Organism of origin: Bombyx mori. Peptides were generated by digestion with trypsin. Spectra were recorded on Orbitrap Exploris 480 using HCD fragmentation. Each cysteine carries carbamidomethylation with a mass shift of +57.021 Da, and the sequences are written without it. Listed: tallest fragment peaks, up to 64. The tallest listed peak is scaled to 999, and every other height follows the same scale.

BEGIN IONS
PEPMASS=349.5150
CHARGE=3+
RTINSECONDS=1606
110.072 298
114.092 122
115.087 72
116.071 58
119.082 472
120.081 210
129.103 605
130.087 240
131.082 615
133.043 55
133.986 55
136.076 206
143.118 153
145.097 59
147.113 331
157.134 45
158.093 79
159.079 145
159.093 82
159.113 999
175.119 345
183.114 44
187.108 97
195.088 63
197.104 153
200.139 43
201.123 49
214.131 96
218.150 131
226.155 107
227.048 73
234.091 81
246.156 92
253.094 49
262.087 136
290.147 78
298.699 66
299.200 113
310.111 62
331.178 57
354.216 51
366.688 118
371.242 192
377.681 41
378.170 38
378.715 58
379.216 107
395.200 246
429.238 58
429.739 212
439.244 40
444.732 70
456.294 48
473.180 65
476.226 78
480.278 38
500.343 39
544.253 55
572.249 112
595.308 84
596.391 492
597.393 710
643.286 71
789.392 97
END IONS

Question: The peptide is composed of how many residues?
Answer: Residues: 10.

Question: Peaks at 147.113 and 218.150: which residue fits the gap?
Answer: gap=71.037; residue=alanine (A); residue mass=71.037

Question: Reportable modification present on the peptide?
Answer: No modifications to list.

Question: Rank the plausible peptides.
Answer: SAVGHDYVAK
How sure: confident

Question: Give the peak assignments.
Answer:
ion	m/z
y3++	159.11
a2	131.08
y1-H2O	129.10
y1	147.11
imm. H	110.07
y7++	395.20
y1-NH3	130.09
imm. Y	136.08
b2	159.08
y2	218.15
y6++	366.69
y7	789.39
y5	595.31
y8++	444.73
internal GHDY	473.18
y2-NH3	201.12
y2-H2O	200.14
y4	480.28

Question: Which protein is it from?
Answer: SH3 domain-containing protein (A0A8R2QV61), residues 128 to 137.

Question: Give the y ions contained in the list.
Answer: y1, y2, y3, y4, y5, y6, y7 and y8.